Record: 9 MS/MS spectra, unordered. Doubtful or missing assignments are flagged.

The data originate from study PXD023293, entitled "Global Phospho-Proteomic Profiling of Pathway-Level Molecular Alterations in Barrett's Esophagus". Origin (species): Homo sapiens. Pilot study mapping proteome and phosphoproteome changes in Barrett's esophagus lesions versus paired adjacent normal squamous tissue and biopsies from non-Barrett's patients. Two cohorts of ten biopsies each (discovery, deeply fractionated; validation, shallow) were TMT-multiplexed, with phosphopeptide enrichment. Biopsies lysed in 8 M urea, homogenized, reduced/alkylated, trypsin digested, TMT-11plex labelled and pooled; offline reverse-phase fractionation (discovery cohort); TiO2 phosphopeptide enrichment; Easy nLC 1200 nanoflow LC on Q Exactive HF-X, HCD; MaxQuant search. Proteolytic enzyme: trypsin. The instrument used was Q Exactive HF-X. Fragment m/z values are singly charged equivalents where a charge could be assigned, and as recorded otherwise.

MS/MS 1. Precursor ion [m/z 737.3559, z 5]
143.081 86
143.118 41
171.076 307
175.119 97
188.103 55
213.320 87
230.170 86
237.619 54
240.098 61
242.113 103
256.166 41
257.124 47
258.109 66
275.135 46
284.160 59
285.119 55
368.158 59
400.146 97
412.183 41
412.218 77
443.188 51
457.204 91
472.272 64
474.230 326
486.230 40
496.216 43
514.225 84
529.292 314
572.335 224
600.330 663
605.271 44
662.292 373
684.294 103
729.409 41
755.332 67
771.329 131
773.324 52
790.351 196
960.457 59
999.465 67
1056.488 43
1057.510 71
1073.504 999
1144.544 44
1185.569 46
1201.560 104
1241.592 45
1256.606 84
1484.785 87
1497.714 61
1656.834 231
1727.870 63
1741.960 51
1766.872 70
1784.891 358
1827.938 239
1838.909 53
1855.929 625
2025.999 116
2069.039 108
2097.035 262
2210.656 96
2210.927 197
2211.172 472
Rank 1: [TMT6plex]-GANGAP[Oxidation]GNDGAK[TMT6plex]GDAGAP[Oxidation]GAP[Oxidation]GSQGAP[Oxidation]GLQGMP[Oxidation]GER (70%) / something unlisted (30%)
Fragment assignments:
1073.504  y10
600.330  b5
1855.929  b17
662.292  y6
1784.891  b16
474.230  y4
529.292  b4
171.076  int(P[Oxidation]G)
2097.035  b20
1827.938  a17
1656.834  b14
572.335  a5
790.351  y7
2025.999  b19
2069.039  a20
1201.560  y12
242.113  int(GAP[Oxidation])
175.119  y1
400.146  int(P[Oxidation]GND)
457.204  y4-NH3
1484.785  b12
230.170  whole tag
143.081  int(P[Oxidation]G-CO)
514.225  int(P[Oxidation]GSQGA)
412.218  int(P[Oxidation]GLQ)
1766.872  b16-H2O
999.465  b9
258.109  int(P[Oxidation]GS)
472.272  b3
1727.870  b15
240.098  int(P[Oxidation]GS-H2O)
960.457  y9
284.160  int(P[Oxidation]GL)
285.119  int(P[Oxidation]GN)
237.619  y4++
1838.909  b17-NH3
773.324  y7-NH3
443.188  int(P[Oxidation]GSQG)
257.124  int(QGA)
1241.592  b24++
605.271  y5
1144.544  y11
1056.488  b10
412.183  int(P[Oxidation]GAP[Oxidation]G)

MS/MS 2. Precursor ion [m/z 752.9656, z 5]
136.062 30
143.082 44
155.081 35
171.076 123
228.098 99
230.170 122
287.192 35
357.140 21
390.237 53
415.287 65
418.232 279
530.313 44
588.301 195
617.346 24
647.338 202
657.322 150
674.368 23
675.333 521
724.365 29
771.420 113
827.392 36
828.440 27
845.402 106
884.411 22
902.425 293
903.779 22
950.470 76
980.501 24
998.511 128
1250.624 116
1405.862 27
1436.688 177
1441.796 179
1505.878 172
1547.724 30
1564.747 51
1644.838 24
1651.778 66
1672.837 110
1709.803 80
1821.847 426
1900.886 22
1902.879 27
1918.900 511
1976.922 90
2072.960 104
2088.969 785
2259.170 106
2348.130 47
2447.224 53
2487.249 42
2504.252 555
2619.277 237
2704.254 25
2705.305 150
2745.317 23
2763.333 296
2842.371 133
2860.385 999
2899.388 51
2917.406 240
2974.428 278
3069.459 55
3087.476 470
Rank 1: unidentified

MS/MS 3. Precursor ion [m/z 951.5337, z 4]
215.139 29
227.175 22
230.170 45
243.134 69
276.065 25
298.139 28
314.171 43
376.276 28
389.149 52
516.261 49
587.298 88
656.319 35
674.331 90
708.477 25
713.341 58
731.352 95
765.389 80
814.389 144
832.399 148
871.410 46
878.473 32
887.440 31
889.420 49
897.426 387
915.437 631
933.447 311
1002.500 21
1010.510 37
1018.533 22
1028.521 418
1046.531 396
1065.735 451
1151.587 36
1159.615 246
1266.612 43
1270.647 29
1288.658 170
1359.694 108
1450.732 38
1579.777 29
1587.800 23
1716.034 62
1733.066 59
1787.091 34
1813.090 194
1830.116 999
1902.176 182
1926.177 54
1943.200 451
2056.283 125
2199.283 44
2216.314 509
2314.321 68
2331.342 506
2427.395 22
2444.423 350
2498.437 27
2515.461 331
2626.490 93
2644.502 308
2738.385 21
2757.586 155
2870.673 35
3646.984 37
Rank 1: [TMT6plex]-DGNASGTTLLEALDC[Carbamidomethyl]ILPPTRPTDK[TMT6plex]PLRLPL (99%)
Fragment assignments:
1830.116  y14
915.437  b8-H2O
2216.314  y17
2331.342  y18
1065.735  y7
1943.200  y15
1028.521  b9-H2O
1046.531  b9
2444.423  y19
2515.461  y20
933.447  b8
2644.502  y21
1159.615  b10
1813.090  y14-NH3
1288.658  b11
2757.586  y22
832.399  b7
814.389  b7-H2O
2056.283  y16
1359.694  b12
731.352  b6
2626.490  y21-H2O
674.331  b5
587.298  b4
243.134  int(LE)
2314.321  y18-NH3
1716.034  y13-NH3
1733.066  y13
713.341  b6-H2O
1926.177  y15-NH3
389.149  int(LDC[Carbamidomethyl])
516.261  b3
230.170  whole tag
2199.283  y17-NH3
314.171  int(LEA)
656.319  b5-H2O
2870.673  y23
215.139  int(TL)
1270.647  b11-H2O
2498.437  y20-NH3
276.065  int(DC[Carbamidomethyl])
708.477  y6
1587.800  b14
1018.533  a9
2427.395  y19-NH3
227.175  int(LL)
2738.385  b24

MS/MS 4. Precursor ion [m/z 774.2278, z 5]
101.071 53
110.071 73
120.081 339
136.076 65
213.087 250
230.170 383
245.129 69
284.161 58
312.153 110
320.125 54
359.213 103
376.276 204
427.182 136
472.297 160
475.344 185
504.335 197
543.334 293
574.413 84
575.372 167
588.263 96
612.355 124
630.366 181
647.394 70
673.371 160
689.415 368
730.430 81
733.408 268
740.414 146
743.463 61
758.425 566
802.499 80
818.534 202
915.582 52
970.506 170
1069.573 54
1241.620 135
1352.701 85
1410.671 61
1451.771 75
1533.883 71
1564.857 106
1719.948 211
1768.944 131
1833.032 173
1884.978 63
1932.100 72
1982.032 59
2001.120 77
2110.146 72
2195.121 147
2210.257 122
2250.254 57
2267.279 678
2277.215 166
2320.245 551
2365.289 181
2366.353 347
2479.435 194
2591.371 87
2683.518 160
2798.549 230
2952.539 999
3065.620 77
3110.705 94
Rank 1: [TMT6plex]-ELASQPDVDGFLVGGASLK[TMT6plex]PEFVDIINAK[TMT6plex]Q with a sodium ion in place of a proton (+21.982 Da) (unlocalised) (90%)
Fragment assignments:
2952.539  b24
2267.279  y17
758.425  b5
230.170  whole tag
689.415  y4
2366.353  y18
120.081  Imm-F
543.334  b3
213.087  int(PD)
2798.549  y22
504.335  y2
2479.435  y19
630.366  b4
970.506  b7
575.372  y3
472.297  b2
2683.518  y21
740.414  b5-H2O
427.182  int(PDVD)
1241.620  b10
612.355  b4-H2O
2210.257  y16
312.153  int(PDV)
359.213  b1
2591.371  b21
730.430  a5
802.499  y5
3065.620  b25
2250.254  y17-NH3
1069.573  b8
320.125  int(DGF)
101.071  Imm-Q
915.582  y6

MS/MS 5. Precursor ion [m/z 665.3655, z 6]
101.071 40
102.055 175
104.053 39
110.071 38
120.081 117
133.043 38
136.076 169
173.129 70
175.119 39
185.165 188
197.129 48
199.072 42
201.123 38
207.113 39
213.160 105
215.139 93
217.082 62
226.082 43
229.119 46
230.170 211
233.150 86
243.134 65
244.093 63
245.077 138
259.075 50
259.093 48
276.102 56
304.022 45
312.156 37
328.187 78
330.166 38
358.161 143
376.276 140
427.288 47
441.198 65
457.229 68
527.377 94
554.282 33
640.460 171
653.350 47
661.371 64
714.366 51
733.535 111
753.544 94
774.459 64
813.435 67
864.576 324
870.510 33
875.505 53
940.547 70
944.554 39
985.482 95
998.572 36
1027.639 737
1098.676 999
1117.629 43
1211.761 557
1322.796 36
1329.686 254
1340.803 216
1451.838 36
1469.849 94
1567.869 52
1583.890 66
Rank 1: VLDELTLSK[TMT6plex]TDLEM[Oxidation]QIESLNEELAYMK[TMT6plex]K[TMT6plex] (90%)
Fragment assignments:
1098.676  y5
1027.639  y4
1211.761  y6
864.576  y3
1329.686  y18++
1340.803  y7
230.170  whole tag
185.165  a2
102.055  Imm-E
136.076  Imm-Y
358.161  int(LDE)
376.276  y1
245.077  int(DE)
733.535  y2
213.160  b2
1469.849  y8
215.139  int(LT)
328.187  b3
173.129  int(LS-CO)
457.229  b4
1583.890  y9
243.134  int(EL)
661.371  int(SK[TMT6plex]TD)
244.093  int(NE)
217.082  int(TD)
276.102  int(M[Oxidation]Q)
259.093  int(EE)
197.129  int(LT-H2O)
653.350  b6-H2O
229.119  int(LD)
226.082  int(NE-H2O)
199.072  int(TD-H2O)
101.071  Imm-Q
104.053  Imm-M
330.166  int(TDL)
201.123  int(LS)
312.156  int(TDL-H2O)
1322.796  y7-H2O
1451.838  y8-H2O

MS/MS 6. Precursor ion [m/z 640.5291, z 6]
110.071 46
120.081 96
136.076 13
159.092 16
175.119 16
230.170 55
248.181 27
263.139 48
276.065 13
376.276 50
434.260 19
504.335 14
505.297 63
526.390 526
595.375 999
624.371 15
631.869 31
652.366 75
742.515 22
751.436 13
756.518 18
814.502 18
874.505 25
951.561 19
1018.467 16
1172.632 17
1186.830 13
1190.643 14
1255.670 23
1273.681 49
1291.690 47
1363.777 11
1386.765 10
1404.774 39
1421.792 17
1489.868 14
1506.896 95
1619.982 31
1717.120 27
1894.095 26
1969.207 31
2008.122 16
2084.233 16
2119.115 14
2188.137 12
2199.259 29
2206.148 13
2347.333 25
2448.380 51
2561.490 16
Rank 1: [TMT6plex]-K[TMT6plex]DGN[Deamidated]ASGTTLLEALDC[Carbamidomethyl]ILPPTRPTDK[TMT6plex]PLR (85%) / something unlisted (15%)
Fragment assignments:
1506.896  y11
230.170  whole tag
1273.681  b9-H2O
1291.690  b9
1404.774  b10
1619.982  y12
874.505  b4
742.515  y4
1172.632  b8-H2O
175.119  y1
2008.122  y15
1489.868  y11-NH3
1190.643  b8
1386.765  b10-H2O

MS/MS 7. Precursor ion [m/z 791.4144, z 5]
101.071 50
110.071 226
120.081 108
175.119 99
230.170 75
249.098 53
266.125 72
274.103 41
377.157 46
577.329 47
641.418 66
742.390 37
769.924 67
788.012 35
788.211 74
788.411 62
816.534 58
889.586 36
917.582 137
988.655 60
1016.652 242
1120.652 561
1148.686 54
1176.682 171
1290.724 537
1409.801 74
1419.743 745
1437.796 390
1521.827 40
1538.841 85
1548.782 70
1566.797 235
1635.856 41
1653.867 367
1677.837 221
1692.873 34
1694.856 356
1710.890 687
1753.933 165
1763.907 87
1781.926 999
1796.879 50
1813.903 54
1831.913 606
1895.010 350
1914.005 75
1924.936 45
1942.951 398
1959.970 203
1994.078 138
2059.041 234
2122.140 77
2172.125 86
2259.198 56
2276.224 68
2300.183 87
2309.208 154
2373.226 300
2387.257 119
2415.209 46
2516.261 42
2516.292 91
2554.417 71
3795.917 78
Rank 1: [TMT6plex]-K[TMT6plex]TQTVC[Carbamidomethyl]NFTDGALVQHQEW[Oxidation]DGK[TMT6plex]ESTITR (70%) / something unlisted (30%)
Fragment assignments:
1781.926  b12
1419.743  y10-H2O
1710.890  b11
1831.913  y13
1120.652  y8
1290.724  b7
1942.951  y14-NH3
1437.796  b8
1653.867  b10
1694.856  y12
1895.010  b13
1016.652  b5
1566.797  y11
2059.041  y15
110.071  Imm-H
1677.837  y12-NH3
1959.970  y14
1176.682  b6
1753.933  a12
1994.078  b14
917.582  b4
2387.257  b17
120.081  Imm-F
175.119  y1
2516.292  b18
2300.183  y18
1763.907  b12-H2O
2172.125  y16
1538.841  b9
2122.140  b15
230.170  whole tag
1409.801  a8
788.211  prec-NH3^5 13C
266.125  int(QH)
1548.782  y11-H2O
769.924  b9++
788.411  prec-NH3^5 13C2
988.655  a5
816.534  b3
2259.198  b16
1148.686  a6
1813.903  y13-H2O
101.071  Imm-Q
577.329  y5
2415.209  y19
2516.261  y20
274.103  int(TDG)
1635.856  b10-H2O
1521.827  b9-NH3
889.586  a4
788.012  prec-NH3^5
1692.873  b11-H2O

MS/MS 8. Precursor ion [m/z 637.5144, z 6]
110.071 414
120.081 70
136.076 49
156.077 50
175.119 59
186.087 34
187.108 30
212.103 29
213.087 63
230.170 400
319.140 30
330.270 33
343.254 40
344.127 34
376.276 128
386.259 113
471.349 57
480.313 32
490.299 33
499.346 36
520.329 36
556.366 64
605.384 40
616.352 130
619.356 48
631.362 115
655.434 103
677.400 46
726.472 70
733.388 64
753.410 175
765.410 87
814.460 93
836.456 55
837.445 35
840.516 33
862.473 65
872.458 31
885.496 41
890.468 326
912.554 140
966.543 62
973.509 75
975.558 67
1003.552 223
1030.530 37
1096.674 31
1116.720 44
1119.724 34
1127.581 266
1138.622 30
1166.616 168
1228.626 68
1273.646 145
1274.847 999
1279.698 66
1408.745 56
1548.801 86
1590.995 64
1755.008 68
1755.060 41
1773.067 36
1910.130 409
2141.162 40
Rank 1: [TMT6plex]-ALSDHHIYLEGTLLK[TMT6plex]PN[Deamidated]MVTPGHAC[Carbamidomethyl]TQK[TMT6plex] (85%) / something unlisted (15%)
Fragment assignments:
110.071  Imm-H
230.170  whole tag
890.468  b6
1127.581  y8
1003.552  b7
753.410  b5
1166.616  b8
616.352  b4
376.276  y1
765.410  y4
1548.801  b12-H2O
973.509  y6
1228.626  y9
975.558  a7
1279.698  b9
862.473  a6
733.388  b11++
1408.745  b10
836.456  y5
136.076  Imm-Y
2141.162  y15
605.384  y3
1030.530  y7
344.127  int(PN[Deamidated]M)
872.458  b6-H2O
1138.622  a8

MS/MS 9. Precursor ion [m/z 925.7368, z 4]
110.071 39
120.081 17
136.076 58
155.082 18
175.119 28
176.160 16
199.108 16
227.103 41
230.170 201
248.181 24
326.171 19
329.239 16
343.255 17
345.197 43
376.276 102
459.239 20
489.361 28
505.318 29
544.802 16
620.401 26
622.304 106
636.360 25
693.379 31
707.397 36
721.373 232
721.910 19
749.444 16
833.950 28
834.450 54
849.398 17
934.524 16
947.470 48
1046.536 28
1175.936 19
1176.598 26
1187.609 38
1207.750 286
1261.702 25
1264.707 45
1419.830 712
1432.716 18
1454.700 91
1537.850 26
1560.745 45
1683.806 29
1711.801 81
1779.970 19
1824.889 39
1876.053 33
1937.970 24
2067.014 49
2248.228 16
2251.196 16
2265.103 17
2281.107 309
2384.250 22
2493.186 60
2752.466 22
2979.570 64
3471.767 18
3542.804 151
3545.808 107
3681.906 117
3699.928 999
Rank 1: [TMT6plex]-DNYVPEVSALDQEIIEVDPDTK[TMT6plex]EMLK[TMT6plex], carrying a sodium ion in place of a proton (+21.982 Da) at an undetermined site (90%)
Fragment assignments:
3699.928  prec
1419.830  y8
2281.107  b18
1207.750  y6
721.373  b4
230.170  whole tag
622.304  b3
376.276  y1
1711.801  b13
2979.570  y22
2493.186  b20
136.076  Imm-Y
2067.014  b16
947.470  b6
345.197  b1
227.103  int(PE)
1824.889  b14
1876.053  y12
693.379  a4
1683.806  a13
1046.536  b7
489.361  y2
620.401  y3
1937.970  b15
459.239  b2
326.171  int(VPE)
1432.716  b11
2251.196  y15-NH3
749.444  y4
199.108  int(PE-CO)